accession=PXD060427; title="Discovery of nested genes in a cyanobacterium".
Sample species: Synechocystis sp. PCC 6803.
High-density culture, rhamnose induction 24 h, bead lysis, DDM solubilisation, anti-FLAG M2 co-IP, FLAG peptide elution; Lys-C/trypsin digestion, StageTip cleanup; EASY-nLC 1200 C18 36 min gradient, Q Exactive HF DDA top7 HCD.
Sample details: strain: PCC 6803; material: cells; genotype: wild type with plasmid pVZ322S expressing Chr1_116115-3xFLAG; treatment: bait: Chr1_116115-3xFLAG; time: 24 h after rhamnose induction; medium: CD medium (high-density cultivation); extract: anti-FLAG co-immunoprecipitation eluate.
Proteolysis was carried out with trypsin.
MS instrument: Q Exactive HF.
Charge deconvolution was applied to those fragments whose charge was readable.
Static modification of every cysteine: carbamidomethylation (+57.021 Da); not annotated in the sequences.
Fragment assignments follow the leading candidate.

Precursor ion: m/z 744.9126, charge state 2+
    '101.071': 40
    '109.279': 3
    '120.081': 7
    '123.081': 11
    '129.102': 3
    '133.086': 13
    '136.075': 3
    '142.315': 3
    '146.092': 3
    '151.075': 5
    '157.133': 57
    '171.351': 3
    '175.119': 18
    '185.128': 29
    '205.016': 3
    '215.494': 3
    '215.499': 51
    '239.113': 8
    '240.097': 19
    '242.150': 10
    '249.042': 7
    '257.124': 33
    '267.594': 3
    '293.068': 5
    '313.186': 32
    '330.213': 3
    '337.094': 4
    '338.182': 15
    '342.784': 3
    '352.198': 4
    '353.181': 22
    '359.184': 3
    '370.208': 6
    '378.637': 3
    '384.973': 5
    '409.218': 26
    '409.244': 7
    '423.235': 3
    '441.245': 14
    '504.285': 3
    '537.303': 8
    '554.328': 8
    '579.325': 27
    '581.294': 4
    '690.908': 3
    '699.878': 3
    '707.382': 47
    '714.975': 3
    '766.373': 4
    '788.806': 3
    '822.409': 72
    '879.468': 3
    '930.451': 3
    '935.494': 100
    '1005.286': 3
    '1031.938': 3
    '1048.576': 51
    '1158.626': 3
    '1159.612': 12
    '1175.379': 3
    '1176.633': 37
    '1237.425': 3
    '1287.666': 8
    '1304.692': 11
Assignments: 101.071 Q immonium, 136.075 Y immonium, 157.133 a2, 175.119 y1, 185.128 b2, 242.150 IQ internal, 257.124 QQ internal, 313.186 b3, 338.182 y2, 370.208 IQQ internal, 409.218 y3, 423.235 b4-H2O, 441.245 b4, 537.303 b5-NH3, 554.328 b5, 579.325 y5, 707.382 y6, 822.409 y7, 935.494 y8, 1048.576 y9, 1158.626 y10-H2O, 1159.612 y10-NH3, 1176.633 y10, 1287.666 y11-NH3, 1304.692 y11
Sequence: AIQQLLDQGLAYR (0.99)
Theoretical neutral mass: 1487.8096 Da
Share of listed intensity explained: 73%
Protein match: Glutamate--tRNA ligase (gltX, Q55778)
Species: Synechocystis sp.
Neutral mass: 1487.811 Da